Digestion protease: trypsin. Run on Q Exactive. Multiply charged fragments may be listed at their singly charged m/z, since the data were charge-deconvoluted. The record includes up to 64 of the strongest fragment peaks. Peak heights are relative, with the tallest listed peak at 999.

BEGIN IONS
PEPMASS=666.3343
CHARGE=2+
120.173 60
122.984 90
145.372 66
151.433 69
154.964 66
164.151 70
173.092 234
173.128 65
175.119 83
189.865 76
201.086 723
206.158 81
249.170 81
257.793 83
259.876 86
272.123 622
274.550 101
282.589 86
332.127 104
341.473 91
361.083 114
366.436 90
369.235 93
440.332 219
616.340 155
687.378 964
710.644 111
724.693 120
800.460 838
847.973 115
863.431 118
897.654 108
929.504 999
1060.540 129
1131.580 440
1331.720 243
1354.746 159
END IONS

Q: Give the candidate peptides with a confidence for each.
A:
  AEAMELANDLVR | near certain

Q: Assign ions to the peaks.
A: a2 = 173.09; y1 = 175.12; b2 = 201.09; b3 = 272.12; int EAM = 332.13; y5 = 616.34; y6 = 687.38; y7 = 800.46; y8 = 929.50; y9 = 1060.54; y10 = 1131.58

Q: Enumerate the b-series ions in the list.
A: b2 and b3.

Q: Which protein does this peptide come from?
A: Pentatricopeptide repeat-containing protein At3g04760, chloroplastic (At3g04760, Q9SR00), residues 560 to 571 (shared; other genes: 1).

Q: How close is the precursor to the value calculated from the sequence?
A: -0.8 ppm, based on a calculated m/z of 666.3348.